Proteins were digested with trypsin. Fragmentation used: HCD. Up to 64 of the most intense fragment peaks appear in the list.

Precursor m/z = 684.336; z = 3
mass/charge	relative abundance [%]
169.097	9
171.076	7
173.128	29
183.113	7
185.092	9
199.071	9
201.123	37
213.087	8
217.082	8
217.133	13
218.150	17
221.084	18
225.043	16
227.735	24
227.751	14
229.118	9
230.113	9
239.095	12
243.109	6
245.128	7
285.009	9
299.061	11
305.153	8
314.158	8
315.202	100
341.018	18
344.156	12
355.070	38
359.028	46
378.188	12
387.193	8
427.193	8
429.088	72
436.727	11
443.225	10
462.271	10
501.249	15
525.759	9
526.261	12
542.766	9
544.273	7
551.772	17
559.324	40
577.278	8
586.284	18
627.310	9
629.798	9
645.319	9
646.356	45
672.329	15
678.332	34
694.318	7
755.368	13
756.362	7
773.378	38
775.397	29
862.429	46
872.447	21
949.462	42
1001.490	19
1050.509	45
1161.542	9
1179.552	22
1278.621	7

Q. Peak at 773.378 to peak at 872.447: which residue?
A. The match is valine (V): gap 99.069, residue mass 99.068.

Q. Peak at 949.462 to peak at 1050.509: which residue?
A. They sit 101.047 apart, and that matches threonine (T) (residue mass 101.048).

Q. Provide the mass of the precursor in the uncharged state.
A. Neutral mass = 3 × (m/z − 1.00728) = 2049.986 Da.

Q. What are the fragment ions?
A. y2 +AK = 218.150; y3 +P = 315.202; y4 +F = 462.271; y5 +P = 559.324; y6 +S = 646.356; y7 +E = 775.397; y8 +S = 862.429; y9 +S = 949.462; y10 +T = 1050.509; y10^2 = 525.759; y11 +E = 1179.552; y12 +V = 1278.621; b2 +VT = 201.123; b5 +GGQ = 443.225; b6 +T = 544.273; b7 +T = 645.319; b8 +Q = 773.378; b9 +V = 872.447; b10 +E = 1001.490; y11-18 = 1161.542; b2-18 = 183.113; b6-18 = 526.261; b7-18 = 627.310; b8-18 = 755.368; a2 = 173.128; precursor-18^3 = 678.332; PA internal = 169.097; SP internal = 185.092; SE-18 internal = 199.071; SE internal = 217.082; PF-28 internal = 217.133; VE internal = 229.118; QT internal = 230.113; GGQ internal = 243.109; PF internal = 245.128; TGGQ internal = 344.156

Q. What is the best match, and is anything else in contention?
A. {"VTGGQTTQVETSSESPFPAK": "secure"}

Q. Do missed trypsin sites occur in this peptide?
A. No missed sites.

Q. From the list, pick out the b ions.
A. b2, b5, b6, b7, b8, b9 and b10.

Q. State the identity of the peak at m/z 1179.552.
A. The peak at m/z 1179.552 is y11: the last 11 residues (ETSSESPFPAK), charge 1+.